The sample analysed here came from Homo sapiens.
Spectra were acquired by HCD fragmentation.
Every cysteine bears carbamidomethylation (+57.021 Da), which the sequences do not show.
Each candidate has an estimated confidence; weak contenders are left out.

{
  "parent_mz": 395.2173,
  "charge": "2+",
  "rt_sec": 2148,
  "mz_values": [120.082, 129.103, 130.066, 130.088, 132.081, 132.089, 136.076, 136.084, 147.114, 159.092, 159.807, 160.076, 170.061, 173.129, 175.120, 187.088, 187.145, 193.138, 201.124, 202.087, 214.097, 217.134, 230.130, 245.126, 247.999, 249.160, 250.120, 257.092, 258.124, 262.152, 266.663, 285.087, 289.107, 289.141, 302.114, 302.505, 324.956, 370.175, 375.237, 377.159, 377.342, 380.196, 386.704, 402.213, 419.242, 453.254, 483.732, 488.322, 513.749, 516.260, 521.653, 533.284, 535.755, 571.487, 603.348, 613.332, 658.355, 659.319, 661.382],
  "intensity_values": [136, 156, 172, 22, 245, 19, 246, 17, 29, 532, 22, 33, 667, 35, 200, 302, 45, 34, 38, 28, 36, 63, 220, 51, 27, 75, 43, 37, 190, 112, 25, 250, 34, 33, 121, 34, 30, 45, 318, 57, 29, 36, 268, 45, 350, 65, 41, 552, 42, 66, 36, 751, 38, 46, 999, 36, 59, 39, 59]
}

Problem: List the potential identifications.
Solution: WN[Deamidated]LLSR
Confidence in the match: very strong, 99%

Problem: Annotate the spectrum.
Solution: 175.120: y1 +R | 262.152: y2 +S | 375.237: y3 +L | 488.322: y4 +L | 603.348: y5 +N[Deamidated] | 302.114: b2 +WN[Deamidated] | 245.126: y2-NH3 | 285.087: b2-NH3 | 386.704: p-NH3 2+ | 173.129: internal LS-CO | 201.124: internal LS | 159.092: W immonium

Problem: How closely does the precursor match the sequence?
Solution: Against the calculated m/z of 395.2163, the error is +2.5 ppm.